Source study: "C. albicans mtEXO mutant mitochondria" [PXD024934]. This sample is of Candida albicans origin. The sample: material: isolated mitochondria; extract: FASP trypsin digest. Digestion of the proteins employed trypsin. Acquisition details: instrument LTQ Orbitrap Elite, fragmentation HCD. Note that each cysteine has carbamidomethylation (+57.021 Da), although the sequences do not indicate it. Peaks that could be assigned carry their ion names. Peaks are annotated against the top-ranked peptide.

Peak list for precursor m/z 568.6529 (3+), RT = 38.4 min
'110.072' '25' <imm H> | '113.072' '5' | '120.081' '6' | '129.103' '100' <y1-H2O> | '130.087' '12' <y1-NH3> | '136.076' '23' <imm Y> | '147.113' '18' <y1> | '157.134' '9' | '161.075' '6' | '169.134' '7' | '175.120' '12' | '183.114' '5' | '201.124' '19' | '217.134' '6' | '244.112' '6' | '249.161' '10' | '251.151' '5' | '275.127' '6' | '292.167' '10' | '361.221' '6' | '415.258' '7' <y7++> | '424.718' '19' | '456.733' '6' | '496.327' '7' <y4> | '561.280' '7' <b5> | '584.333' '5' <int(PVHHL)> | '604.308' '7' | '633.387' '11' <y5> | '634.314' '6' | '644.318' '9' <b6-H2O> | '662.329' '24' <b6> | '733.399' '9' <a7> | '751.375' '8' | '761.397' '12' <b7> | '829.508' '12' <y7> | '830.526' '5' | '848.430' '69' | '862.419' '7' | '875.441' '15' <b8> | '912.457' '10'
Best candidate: RPGYSTVNPVHHLVK
Conf.: confident
Chemical formula: C77H122N24O20 | Theoretical neutral mass: 1702.9267 Da | Bonds covered: 7 of 14 | Measured neutral mass: 1702.937 Da | Cleavage: one end was not made by the enzyme | Residues whose order the peaks leave open: R1-S5, P9-V10, H12-V14